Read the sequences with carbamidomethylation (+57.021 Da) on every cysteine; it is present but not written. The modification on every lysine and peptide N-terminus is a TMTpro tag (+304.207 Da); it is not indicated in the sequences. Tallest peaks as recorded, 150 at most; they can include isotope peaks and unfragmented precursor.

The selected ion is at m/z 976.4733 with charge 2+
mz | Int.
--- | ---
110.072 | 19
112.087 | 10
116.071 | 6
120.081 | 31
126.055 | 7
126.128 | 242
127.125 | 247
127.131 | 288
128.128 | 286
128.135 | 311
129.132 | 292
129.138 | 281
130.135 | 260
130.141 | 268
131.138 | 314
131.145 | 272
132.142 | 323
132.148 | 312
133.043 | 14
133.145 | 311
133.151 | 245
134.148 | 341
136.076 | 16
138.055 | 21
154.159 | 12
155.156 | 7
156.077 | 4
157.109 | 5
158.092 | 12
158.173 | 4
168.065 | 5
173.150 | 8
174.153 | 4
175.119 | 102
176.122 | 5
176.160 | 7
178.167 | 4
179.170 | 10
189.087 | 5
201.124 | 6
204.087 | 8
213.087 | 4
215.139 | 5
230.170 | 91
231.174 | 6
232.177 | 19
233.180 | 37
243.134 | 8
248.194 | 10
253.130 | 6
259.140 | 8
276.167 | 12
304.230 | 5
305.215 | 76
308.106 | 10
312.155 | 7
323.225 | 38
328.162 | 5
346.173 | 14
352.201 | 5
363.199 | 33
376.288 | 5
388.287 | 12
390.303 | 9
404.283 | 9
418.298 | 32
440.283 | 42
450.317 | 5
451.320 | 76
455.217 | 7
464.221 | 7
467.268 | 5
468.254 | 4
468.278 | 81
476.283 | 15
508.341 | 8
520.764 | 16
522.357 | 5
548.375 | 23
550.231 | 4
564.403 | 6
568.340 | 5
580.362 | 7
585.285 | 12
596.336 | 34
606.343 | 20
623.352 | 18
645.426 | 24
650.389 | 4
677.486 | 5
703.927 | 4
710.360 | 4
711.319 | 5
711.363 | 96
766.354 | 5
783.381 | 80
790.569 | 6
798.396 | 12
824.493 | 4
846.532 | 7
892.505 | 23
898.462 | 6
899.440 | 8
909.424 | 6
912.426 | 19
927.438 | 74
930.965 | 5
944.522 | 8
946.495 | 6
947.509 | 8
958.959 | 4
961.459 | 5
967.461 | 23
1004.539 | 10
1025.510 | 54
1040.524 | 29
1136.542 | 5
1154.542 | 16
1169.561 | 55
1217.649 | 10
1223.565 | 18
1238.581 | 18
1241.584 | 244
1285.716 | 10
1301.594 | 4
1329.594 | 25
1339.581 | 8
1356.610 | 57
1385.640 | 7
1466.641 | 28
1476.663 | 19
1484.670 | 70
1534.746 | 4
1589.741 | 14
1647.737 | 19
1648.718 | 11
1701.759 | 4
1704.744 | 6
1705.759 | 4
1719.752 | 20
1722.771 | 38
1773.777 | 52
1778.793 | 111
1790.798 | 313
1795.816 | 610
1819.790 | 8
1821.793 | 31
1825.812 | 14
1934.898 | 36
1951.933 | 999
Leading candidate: YQDSELECFISTR - confident
Modifications: only the fixed ones | Error: +0.1 ppm | Protein's organism: Python bivittatus | Measured neutral mass: 1950.932 Da
Peak identities: 112.087 -> imm. R-NH3, 120.081 -> imm. F, 126.128 -> tag reporter, 127.125 -> tag reporter, 127.131 -> tag reporter, 128.128 -> tag reporter, 128.135 -> tag reporter, 129.132 -> tag reporter, 129.138 -> tag reporter, 130.135 -> tag reporter, 130.141 -> tag reporter, 131.138 -> tag reporter, 131.145 -> tag reporter, 132.142 -> tag reporter, 132.148 -> tag reporter, 133.043 -> imm. C(cam), 133.145 -> tag reporter, 133.151 -> tag reporter, 134.148 -> tag reporter, 136.076 -> imm. Y, 157.109 -> y(1)-H2O, 158.092 -> y(1)-NH3, 175.119 -> y(1), 176.122 -> y(1) 13C, 259.140 -> y(2)-NH3, 276.167 -> y(2), 305.215 -> whole tag, 346.173 -> y(3)-NH3, 363.199 -> y(3), 440.283 -> a(1), 468.278 -> b(1), 476.283 -> y(4), 550.231 -> internal LECF, 568.340 -> a(2), 596.336 -> b(2), 623.352 -> y(5), 711.363 -> b(3), 766.354 -> y(6)-NH3, 783.381 -> y(6), 798.396 -> b(4), 899.440 -> a(5), 909.424 -> b(5)-H2O, 912.426 -> y(7), 927.438 -> b(5), 967.461 -> precursor-H2O^2, 1025.510 -> y(8), 1040.524 -> b(6), 1136.542 -> y(9)-H2O, 1154.542 -> y(9), 1169.561 -> b(7), 1223.565 -> y(10)-H2O, 1241.584 -> y(10), 1301.594 -> a(8), 1329.594 -> b(8), 1339.581 -> y(11)-NH3, 1356.610 -> y(11), 1476.663 -> b(9), 1484.670 -> y(12), 1589.741 -> b(10), 1951.933 -> precursor

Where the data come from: Taxonomy: Python bivittatus. Sample details: material: heart ventricle tissue; mixed: pooled feeding timepoints (TMT multiplex). enzyme=trypsin. Spectrometer: Q Exactive HF-X. Note that fragments of known charge are reported as if singly charged.